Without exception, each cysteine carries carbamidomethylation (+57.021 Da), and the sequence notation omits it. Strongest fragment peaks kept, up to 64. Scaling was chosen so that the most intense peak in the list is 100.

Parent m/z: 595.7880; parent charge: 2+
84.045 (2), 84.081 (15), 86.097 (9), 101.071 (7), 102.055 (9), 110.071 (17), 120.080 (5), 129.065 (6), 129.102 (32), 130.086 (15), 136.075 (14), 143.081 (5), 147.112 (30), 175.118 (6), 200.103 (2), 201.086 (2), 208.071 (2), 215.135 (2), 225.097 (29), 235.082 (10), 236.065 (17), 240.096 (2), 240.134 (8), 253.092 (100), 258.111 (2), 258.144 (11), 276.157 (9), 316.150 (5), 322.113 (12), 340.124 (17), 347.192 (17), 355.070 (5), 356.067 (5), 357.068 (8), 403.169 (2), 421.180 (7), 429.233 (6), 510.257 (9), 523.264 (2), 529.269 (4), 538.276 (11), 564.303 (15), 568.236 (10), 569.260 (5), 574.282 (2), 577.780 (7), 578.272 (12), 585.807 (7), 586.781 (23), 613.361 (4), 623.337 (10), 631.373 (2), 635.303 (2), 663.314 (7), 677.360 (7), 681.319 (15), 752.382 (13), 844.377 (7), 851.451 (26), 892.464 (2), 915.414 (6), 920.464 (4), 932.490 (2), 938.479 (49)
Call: DHSVELYAEK (prob. 99%)
PTMs: none
Error: -0.1 ppm
Intensity explained: 78%
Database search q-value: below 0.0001
Order not shown by the fragments: none
Peaks accounted for: y1 = 147.112 | y2 = 276.157 | y3 = 347.192 | y4 = 510.257 | y5 = 623.337 | y6 = 752.382 | y7 = 851.451 | y8 = 938.479 | y9²⁺ = 538.276 | b2 = 253.092 | b3 = 340.124 | b5 = 568.236 | b6 = 681.319 | b7 = 844.377 | b8 = 915.414 | y1-H2O = 129.102 | y1-NH3 = 130.086 | y2-H2O = 258.144 | y8-H2O = 920.464 | y9-H2O²⁺ = 529.269 | b2-H2O = 235.082 | b3-H2O = 322.113 | b4-H2O = 421.180 | b6-H2O = 663.314 | a2 = 225.097 | precursor-H2O²⁺ = 586.781 | int(AE) = 201.086 | int(SVE) = 316.150 | int(SVEL) = 429.233 | Imm-E-H2O = 84.045 | Imm-K-NH3 = 84.081 | Imm-L/I = 86.097 | Imm-E = 102.055 | Imm-H = 110.071 | Imm-Y = 136.075

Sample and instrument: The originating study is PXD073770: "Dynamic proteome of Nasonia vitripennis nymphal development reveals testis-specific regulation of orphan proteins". Biological source: Nasonia vitripennis. Enzyme used for proteolysis: trypsin. The instrument was Q Exactive HF.